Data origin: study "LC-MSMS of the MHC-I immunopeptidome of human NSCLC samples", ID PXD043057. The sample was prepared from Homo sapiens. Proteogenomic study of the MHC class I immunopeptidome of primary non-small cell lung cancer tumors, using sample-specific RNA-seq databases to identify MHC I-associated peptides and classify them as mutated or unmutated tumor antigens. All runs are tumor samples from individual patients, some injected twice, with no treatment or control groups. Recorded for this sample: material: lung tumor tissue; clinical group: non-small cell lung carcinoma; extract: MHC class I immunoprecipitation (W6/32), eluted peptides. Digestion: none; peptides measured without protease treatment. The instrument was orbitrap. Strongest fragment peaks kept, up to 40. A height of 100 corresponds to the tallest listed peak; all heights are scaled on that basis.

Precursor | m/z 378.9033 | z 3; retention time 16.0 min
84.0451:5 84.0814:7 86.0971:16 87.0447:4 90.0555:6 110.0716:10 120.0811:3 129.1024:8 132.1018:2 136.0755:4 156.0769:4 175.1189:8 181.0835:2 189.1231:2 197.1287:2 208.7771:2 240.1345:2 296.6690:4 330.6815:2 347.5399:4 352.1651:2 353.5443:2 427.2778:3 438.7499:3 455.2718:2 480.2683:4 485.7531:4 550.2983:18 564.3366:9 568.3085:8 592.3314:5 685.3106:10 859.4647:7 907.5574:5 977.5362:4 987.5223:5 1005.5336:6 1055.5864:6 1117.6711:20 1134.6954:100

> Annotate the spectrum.
1134.6954  precursor
86.0971  L/I immonium
110.0716  H immonium
564.3366  a5
175.1189  y1
907.5574  y7
592.3314  b5
296.6690  b5²⁺
427.2778  y3-NH3
455.2718  b4

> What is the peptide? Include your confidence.
#1 ARNIHVIRR: 99%

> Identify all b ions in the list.
b4 and b5.